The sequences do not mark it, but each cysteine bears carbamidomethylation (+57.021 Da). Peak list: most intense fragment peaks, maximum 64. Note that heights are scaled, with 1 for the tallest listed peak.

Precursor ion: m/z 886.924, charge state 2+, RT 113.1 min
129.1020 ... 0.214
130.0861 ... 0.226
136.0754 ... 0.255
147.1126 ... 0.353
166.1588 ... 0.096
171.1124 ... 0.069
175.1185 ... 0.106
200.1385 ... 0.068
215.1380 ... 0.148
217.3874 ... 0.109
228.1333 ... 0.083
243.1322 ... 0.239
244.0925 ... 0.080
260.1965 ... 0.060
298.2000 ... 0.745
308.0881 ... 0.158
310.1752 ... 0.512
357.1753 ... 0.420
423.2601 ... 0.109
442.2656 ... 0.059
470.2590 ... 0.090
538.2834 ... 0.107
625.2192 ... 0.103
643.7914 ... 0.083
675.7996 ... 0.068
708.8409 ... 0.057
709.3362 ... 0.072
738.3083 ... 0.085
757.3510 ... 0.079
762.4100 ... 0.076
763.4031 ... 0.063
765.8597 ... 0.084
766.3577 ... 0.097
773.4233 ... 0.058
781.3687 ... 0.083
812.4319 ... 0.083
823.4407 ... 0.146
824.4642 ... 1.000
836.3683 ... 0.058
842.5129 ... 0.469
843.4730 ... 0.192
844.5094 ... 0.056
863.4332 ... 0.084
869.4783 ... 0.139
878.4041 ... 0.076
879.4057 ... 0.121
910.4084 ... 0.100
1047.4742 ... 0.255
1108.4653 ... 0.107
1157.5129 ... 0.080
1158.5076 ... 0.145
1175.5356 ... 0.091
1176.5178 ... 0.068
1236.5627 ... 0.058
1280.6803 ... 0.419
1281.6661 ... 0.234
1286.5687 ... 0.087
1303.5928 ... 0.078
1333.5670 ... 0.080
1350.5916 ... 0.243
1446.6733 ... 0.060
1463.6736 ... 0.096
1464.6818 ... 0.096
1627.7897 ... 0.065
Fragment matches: 147.1126 is y1 +K | 310.1752 is y2 +Y | 423.2601 is y3 +I | 538.2834 is y4 +D | 781.3687 is y6 +NE | 910.4084 is y7 +E | 1047.4742 is y8 +H | 1175.5356 is y9 +Q | 1303.5928 is y10 +Q | 708.8409 is y11^2 +L | 765.8597 is y12^2 +N | 243.1322 is b2 +IE | 357.1753 is b3 +N | 470.2590 is b4 +L | 863.4332 is b7 +QQH | 1350.5916 is b11 | 675.7996 is b11^2 | 1463.6736 is b12 +I | 129.1020 is y1-18 | 130.0861 is y1-17 | 1157.5129 is y9-18 | 1158.5076 is y9-17 | 1286.5687 is y10-17 | 643.7914 is y10-17^2 | 757.3510 is y12-17^2 | 1333.5670 is b11-17 | 215.1380 is a2 | 442.2656 is a4 | 878.4041 is parent-17^2 | 200.1385 is internal NL-28 | 228.1333 is internal NL | 244.0925 is internal EN | 136.0754 is imm(Y) | 709.3362 is y11^2 M+1 | 766.3577 is y12^2 M+1 | 1464.6818 is b12 M+1
Ranked matches:
* IENLQQHENEDIYK (0.99)
PTMs: none | Formula: C76H117N21O28 | Intensity explained: 50% | Bond coverage: 11 of 13 | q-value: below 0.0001 | Organism: Danio rerio | Measured neutral mass: 1771.833 Da

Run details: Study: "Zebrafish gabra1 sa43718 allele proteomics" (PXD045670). Biological source: Danio rerio. Sample conditions: material: whole brain homogenate. Cleaved with trypsin. Instrument for these spectra: Q Exactive.